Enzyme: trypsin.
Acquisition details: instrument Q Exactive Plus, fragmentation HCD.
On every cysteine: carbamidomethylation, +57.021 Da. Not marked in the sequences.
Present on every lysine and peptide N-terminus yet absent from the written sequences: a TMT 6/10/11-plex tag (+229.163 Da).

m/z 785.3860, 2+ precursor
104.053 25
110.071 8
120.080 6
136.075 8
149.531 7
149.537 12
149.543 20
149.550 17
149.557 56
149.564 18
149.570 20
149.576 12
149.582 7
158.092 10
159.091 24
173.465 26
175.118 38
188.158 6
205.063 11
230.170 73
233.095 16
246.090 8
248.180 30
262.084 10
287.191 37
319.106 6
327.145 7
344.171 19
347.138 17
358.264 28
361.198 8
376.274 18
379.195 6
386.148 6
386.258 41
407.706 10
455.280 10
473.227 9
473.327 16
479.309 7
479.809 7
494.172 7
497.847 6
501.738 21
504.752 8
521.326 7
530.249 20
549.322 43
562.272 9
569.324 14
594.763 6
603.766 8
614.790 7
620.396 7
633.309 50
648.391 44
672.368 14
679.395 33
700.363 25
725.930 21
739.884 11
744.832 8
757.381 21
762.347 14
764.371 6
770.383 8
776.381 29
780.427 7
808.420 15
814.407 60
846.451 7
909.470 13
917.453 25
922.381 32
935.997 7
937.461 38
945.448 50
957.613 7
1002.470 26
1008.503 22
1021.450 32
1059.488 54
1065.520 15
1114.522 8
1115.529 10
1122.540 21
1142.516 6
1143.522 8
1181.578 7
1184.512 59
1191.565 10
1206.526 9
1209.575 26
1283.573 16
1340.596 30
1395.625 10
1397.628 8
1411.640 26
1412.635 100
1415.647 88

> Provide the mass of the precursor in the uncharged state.
Evaluating 2 × (m/z − 1.00728) gives 1568.757 Da.

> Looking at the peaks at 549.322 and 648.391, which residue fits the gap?
The step is 99.069; valine (V) has residue mass 99.068 and matches it.

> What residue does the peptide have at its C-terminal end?
Arginine (R).

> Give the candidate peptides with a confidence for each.
GVYVCEAGGSWR - 99%

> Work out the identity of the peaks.
136.08 → imm(Y)
158.09 → y1-NH3+
159.09 → imm(W)
175.12 → y1+
230.17 → intact tag
287.19 → b1+
344.17 → y2-NH3+
358.26 → a2+
361.20 → y2+
386.26 → b2+
521.33 → a3+
549.32 → b3+
562.27 → y5+
620.40 → a4+
633.31 → y6+
648.39 → b4+
762.35 → y7+
776.38 → p-H2O++
780.43 → a5+
808.42 → b5+
909.47 → a6+
922.38 → y8+
937.46 → b6+
1008.50 → b7+
1021.45 → y9+
1065.52 → b8+
1122.54 → b9+
1181.58 → a10+
1184.51 → y10+
1191.57 → b10-H2O+
1209.58 → b10+
1283.57 → y11+

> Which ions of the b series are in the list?
b1, b2, b3, b4, b5, b6, b7, b8, b9 and b10.

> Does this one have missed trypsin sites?
Count: 0.

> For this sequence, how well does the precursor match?
Calculated m/z 785.3877 implies an error of -2.2 ppm.

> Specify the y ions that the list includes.
y1, y2, y5, y6, y7, y8, y9, y10 and y11.